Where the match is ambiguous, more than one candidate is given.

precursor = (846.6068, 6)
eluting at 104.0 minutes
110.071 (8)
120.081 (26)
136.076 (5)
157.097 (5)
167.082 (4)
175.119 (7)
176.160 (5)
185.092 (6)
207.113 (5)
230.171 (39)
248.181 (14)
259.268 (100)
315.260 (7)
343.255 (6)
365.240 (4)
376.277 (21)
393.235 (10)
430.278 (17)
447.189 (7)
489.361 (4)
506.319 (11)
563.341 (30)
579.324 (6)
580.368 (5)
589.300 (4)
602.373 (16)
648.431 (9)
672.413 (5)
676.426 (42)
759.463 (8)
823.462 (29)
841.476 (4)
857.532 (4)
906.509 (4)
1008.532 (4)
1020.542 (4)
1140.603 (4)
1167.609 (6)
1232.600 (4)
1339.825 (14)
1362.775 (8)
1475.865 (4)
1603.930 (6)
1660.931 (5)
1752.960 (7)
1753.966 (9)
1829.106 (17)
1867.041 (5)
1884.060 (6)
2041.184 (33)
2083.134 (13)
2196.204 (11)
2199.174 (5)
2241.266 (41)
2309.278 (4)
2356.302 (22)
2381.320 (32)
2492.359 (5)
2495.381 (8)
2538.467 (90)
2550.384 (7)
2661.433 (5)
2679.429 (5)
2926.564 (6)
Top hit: [TMT6plex]-YIGIM[Oxidation]M[Oxidation]NFFGVPSFDGIFVEGHNAEPDK[TMT6plex]AQQIK[TMT6plex]EDAIAR (high)
Molecular formula: C221[13C]12H356N53[15N]3O66S2
Calculated monoisotopic mass: 5073.5977 Da
Backbone bonds with an ion: 11 of 38
Protein match: FMN-dependent NADH:quinone oxidoreductase 2 (azoR2, O32224)
Location: 165-203
Species: Bacillus subtilis
Observed mass: 5073.597 Da
Order not shown by the fragments: M6-G21, H22-N23, A24-E25, P26-D27, K28-D35, A36-A38
Ions assigned: 110.071 immonium H, 120.081 immonium F, 136.076 immonium Y, 175.119 y1, 230.171 whole tag, 365.240 a1, 393.235 b1, 430.278 y4, 447.189 internal PSFD, 506.319 b2, 563.341 b3, 648.431 a4, 676.426 b4, 759.463 b5-CH4SO, 823.462 b5, 1020.542 b7-CH4SO, 1167.609 b8-CH4SO, 1829.106 y12, 2041.184 y14, 2241.266 y16, 2492.359 y18

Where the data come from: The sample was taken from Bacillus subtilis PY79. Sample conditions: strain: PY79; material: mature spores; extract: high pH reversed-phase peptide fraction; fraction: 6. The protease used was trypsin. Mass spectrometer: Orbitrap Fusion.